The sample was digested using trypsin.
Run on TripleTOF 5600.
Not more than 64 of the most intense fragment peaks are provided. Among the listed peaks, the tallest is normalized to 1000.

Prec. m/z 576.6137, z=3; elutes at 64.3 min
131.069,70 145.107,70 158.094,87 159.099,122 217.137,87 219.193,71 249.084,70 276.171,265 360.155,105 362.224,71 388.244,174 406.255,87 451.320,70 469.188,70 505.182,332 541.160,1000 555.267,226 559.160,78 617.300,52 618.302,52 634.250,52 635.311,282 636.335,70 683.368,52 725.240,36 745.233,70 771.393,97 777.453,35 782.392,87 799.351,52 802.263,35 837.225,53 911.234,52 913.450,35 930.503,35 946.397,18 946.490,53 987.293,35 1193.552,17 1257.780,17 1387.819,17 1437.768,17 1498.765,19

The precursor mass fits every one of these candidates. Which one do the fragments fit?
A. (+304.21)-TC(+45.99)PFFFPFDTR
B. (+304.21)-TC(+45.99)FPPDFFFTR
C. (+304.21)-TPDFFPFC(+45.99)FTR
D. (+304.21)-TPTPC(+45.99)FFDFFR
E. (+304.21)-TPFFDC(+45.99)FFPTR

A, namely (+304.21)-TC(+45.99)PFFFPFDTR. b and y ion matches: 5 for A, 3 for B, 3 for C, 1 for D and 2 for E.

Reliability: near certain, 99%
Assigned peaks:
m/z 276.171: y2 +TR
m/z 635.311: y5 +PFD
m/z 782.392: y6 +F
m/z 406.255: b1 +(+304.21)-T
m/z 555.267: b2 +C(+45.99)
m/z 158.094: y1-NH3
m/z 617.300: y5-H2O
m/z 618.302: y5-NH3